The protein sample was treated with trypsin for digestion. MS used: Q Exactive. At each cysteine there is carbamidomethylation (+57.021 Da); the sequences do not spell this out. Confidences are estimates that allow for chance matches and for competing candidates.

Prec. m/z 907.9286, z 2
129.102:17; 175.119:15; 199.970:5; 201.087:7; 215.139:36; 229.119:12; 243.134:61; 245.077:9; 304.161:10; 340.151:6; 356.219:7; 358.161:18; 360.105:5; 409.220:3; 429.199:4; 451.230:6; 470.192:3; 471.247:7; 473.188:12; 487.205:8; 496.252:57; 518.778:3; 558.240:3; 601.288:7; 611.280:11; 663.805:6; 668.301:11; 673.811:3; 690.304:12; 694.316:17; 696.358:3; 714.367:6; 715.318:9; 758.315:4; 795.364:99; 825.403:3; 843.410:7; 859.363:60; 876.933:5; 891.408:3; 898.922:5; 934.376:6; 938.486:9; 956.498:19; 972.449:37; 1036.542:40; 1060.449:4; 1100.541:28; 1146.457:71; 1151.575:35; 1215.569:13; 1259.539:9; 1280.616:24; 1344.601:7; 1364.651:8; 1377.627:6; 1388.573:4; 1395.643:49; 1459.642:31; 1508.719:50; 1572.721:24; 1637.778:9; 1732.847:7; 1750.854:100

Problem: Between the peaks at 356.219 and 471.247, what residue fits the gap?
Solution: The residue mass of aspartate (D) is 115.027, which matches the gap of 115.028.

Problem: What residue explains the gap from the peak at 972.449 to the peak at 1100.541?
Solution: That is a gap of 128.092, so it matches lysine (K) (residue mass 128.095).

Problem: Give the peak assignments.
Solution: {"y1": 175.12, "a2": 215.14, "b2": 243.13, "EID-H2O internal": 340.15, "b3": 356.22, "EID internal": 358.16, "DED internal": 360.11, "y3": 409.22, "b4": 471.25, "IDED internal": 473.19, "EIDE internal": 487.21, "y4": 496.25, "y5": 611.28, "y11-H2O²⁺": 663.81, "y6-CH4SO": 694.32, "b6": 715.32, "y6": 758.32, "y7-CH4SO": 795.36, "b7-H2O": 825.40, "b7": 843.41, "y7": 859.36, "prec-H2O²⁺": 898.92, "b8-H2O": 938.49, "b8": 956.50, "y8": 972.45, "y9-CH4SO": 1036.54, "y9": 1100.54, "y10-CH4SO": 1151.58, "y10": 1215.57, "y11-CH4SO": 1280.62, "y11": 1344.60, "y12-CH4SO": 1395.64, "y12": 1459.64, "y13-CH4SO": 1508.72, "y13": 1572.72, "y14-CH4SO": 1637.78}

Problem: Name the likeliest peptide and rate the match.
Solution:
#1 LEIDEDKITM[+15.9949]DSSFR (0.99)